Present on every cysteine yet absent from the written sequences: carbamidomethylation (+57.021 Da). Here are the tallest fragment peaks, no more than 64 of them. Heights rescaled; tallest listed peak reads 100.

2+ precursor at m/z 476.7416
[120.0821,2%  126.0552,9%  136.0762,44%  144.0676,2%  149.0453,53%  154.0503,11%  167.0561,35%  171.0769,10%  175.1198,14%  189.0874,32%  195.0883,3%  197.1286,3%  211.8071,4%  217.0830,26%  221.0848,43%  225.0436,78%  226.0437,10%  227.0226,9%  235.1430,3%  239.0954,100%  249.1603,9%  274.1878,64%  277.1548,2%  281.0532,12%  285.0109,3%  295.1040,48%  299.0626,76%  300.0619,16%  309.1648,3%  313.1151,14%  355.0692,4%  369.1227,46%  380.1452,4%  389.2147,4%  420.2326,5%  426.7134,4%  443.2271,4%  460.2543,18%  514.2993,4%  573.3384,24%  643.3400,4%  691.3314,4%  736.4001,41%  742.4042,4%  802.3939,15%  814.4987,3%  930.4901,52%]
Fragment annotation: 175.1198: y1 +R, 274.1878: y2 +V, 389.2147: y3 +D, 460.2543: y4 +A, 573.3384: y5 +L, 736.4001: y6 +Y, 217.0830: b2 +SE, 380.1452: b3 +Y, 443.2271: y4-NH3, 189.0874: a2, 136.0762: immonium Y
ID: SEYLADVR
Confidence: near certain, 99%
Other candidates: none in contention
Mods: none
Molecular formula: C41H65N11O15
Share of listed intensity explained: 28%
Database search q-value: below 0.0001
Protein match: DUF2853 domain-containing protein (BruAb1_1395, Q57CA8)
Protein positions: 2-9
Measured neutral mass: 951.469 Da
Order not fixed by the main ion series: S1-E2

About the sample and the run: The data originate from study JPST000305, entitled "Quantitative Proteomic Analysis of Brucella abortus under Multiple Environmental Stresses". The sample was obtained from Brucella abortus. The sample: strain: 104-M; material: cells. Cleavage enzyme: trypsin. The measurements were made on Q Exactive.